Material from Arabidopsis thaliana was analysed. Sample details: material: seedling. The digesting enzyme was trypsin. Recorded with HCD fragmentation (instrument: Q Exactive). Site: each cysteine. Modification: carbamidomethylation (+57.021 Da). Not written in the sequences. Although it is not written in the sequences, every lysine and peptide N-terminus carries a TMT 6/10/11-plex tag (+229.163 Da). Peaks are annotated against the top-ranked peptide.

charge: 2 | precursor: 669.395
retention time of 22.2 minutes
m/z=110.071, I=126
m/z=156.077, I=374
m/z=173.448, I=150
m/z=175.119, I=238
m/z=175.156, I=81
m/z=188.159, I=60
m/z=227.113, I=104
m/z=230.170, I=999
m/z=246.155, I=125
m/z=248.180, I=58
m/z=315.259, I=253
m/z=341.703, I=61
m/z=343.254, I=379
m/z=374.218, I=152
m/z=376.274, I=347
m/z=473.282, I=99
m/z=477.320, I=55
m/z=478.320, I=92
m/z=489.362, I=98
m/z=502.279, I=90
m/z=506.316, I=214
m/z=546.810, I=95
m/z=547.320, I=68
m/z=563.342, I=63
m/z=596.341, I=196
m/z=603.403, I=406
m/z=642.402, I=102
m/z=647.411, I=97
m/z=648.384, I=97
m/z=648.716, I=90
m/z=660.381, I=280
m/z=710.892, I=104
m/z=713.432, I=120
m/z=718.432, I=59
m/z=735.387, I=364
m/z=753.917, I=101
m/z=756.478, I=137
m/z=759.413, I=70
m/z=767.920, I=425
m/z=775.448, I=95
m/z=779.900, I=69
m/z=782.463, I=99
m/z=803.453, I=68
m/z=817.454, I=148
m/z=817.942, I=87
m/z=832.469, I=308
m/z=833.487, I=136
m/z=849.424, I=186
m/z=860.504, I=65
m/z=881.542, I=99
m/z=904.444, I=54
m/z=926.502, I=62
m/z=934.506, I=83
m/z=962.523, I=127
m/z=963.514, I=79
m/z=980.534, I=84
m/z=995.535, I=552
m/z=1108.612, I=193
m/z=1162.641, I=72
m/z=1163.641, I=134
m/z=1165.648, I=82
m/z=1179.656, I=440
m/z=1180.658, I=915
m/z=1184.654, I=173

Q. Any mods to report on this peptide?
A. Nope.

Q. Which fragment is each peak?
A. 376.274 y1, 489.362 y2, 603.403 y3, 718.432 y4, 775.448 y5, 832.469 y6, 995.535 y7, 343.254 b1, 506.316 b2, 563.342 b3, 735.387 b5, 849.424 b6, 962.523 b7, 315.259 a1, 478.320 a2, 660.381 prec-H2O²⁺, 230.170 whole tag

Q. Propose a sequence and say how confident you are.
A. LYGGDNLK
Estimated confidence: confident
Lower-ranked matches: none found

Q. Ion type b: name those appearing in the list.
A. b1, b2, b3, b5, b6 and b7.